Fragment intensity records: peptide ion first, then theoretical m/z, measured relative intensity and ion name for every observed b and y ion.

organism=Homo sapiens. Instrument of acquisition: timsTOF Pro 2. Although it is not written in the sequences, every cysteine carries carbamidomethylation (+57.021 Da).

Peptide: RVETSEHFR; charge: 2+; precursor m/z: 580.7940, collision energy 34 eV
> 385.219:75 b3
> 573.299:56 b5
> 588.289:73 y4
> 702.342:97 b6
> 776.369:100 y6
> 839.401:42 b7
> 905.411:90 y7
> 986.469:28 b8
> 1004.480:63 y8

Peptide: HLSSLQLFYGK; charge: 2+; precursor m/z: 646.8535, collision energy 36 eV
> 251.150:71 b2
> 338.182:50 b3
> 367.198:83 y3
> 514.266:66 y4
> 538.298:46 b5
> 627.350:57 y5
> 666.357:54 b6
> 755.409:74 y6
> 779.441:100 b7
> 868.493:45 y7
> 926.509:25 b8
> 955.525:39 y8
> 1042.557:48 y9
> 1155.641:33 y10

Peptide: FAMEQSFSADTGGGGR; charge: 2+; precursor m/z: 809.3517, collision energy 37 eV
> 289.162:46 y3
> 350.153:55 b3
> 403.205:95 y5
> 479.196:38 b4
> 504.252:38 y6
> 607.254:16 b5
> 619.279:66 y7
> 690.317:40 y8
> 694.286:22 b6
> 777.349:40 y9
> 924.417:100 y10
> 928.387:38 b8
> 999.424:20 b9
> 1011.449:62 y11
> 1139.508:43 y12
> 1268.550:23 y13
> 1272.520:22 b12